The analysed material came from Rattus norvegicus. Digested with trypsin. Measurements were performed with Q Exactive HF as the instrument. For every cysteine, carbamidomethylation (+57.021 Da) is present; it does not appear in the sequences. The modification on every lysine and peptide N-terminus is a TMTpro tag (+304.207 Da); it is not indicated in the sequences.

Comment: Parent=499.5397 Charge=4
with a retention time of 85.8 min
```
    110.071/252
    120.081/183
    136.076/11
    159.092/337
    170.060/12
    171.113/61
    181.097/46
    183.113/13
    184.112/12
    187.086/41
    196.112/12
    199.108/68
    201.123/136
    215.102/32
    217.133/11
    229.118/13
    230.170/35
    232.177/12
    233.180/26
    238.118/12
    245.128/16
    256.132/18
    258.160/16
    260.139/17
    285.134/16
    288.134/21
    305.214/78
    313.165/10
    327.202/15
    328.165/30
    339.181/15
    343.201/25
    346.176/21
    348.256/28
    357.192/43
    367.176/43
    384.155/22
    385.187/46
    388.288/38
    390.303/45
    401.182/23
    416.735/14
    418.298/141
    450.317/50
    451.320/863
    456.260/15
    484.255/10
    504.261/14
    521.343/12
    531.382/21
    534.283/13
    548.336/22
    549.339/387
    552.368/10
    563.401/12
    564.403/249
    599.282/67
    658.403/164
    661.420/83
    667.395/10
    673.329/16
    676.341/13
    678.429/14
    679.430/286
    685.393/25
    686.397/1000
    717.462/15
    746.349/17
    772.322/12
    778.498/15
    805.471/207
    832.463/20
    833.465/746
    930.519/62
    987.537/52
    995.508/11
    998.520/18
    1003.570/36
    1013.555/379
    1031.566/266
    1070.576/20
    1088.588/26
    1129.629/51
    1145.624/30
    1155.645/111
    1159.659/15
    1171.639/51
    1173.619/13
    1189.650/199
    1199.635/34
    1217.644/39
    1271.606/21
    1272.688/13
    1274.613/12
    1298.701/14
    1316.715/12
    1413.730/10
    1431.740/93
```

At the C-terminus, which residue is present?
K, lysine.

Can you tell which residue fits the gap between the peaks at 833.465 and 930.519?
Between the peaks lies a gap of 97.054, matching proline (P), for which the residue mass is 97.053.

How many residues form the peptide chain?
It contains 11 residues.

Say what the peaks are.
y1 +K = 451.32; y2 +L = 564.40; y3 +D = 679.43; y4 +V = 778.50; b1 +I = 418.30; b2 +M = 549.34; b3 +H = 686.40; b4 +F = 833.47; b5 +P = 930.52; b6 +T = 1031.57; b7 +W = 1217.64; b8 +V = 1316.72; b9 +D = 1431.74; y3-H2O = 661.42; b6-H2O = 1013.56; b7-H2O = 1199.64; b8-H2O = 1298.70; b9-H2O = 1413.73; a1 = 390.30; a2 = 521.34; a3 = 658.40; a4 = 805.47; a6 = 1003.57; a7 = 1189.65; int. PT-CO = 171.11; int. PT-H2O = 181.10; int. PT = 199.11; int. DL-CO = 201.12; int. VD = 215.10; int. FP-CO = 217.13; int. DL = 229.12; int. FP = 245.13; int. TW-CO = 260.14; int. HF = 285.13; int. TW = 288.13; int. FPT-H2O = 328.17; int. FPT = 346.18; int. PTW-H2O = 367.18; int. PTW = 385.19; int. WVD = 401.18; int. PTWV = 484.26; int. PTWVD = 599.28; immonium H = 110.07; immonium F = 120.08; immonium W = 159.09; intact tag = 305.21

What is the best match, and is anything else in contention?
IMHFPTWVDLK, 99%

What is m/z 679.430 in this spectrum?
You are looking at y3 at m/z 679.430, which corresponds to the last 3 residues (DLK), charge 1+.